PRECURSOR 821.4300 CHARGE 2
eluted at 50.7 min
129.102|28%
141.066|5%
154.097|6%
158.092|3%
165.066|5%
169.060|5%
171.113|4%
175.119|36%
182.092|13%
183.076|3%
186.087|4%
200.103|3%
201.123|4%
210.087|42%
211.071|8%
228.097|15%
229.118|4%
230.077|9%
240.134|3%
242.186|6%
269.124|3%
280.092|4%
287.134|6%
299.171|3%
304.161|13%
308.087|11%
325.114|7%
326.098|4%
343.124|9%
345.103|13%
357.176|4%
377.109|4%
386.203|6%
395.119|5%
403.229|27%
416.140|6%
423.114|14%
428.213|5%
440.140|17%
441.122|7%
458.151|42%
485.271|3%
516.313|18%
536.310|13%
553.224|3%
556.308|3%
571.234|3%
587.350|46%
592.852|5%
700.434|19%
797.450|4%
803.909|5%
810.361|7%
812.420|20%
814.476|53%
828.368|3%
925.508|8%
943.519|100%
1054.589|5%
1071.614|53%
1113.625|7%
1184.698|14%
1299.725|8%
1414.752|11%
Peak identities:
175.119: y1
304.161: y2
403.229: y3
516.313: y4
587.350: y5
700.434: y6
814.476: y7
943.519: y8
1071.614: y9
536.310: y9 2+
1184.698: y10
592.852: y10 2+
1299.725: y11
1414.752: y12
228.097: b2
343.124: b3
458.151: b4
571.234: b5
828.368: b7
158.092: y1-NH3
287.134: y2-NH3
386.203: y3-NH3
797.450: y7-NH3
925.508: y8-H2O
1054.589: y9-NH3
210.087: b2-H2O
211.071: b2-NH3
325.114: b3-H2O
326.098: b3-NH3
440.140: b4-H2O
441.122: b4-NH3
553.224: b5-H2O
810.361: b7-H2O
200.103: a2
812.420: p-H2O 2+
201.123: internal DL-CO
229.118: internal DL
230.077: internal ND
242.186: internal LK
299.171: internal NIA
345.103: internal NDD
357.176: internal ENI
428.213: internal ENIA
485.271: internal LKEN
Putative peptide: (ac)-ANDDLKENIAIVER (0.99)
Formula: C69H116N20O26; Calculated monoisotopic mass: 1640.8370 Da; Cleavages seen: 12 of 13; Measured neutral mass: 1640.845 Da

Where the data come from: Sample source (organism): Homo sapiens. Sample details: clinical group: histologically normal; time: adult; material: heart; extract: SDS-PAGE gel protein fractionation; method: gel fractionation, LTQ Orbitrap Elite; fraction: 09. The proteins were cleaved with trypsin. How were the ions fragmented? By HCD.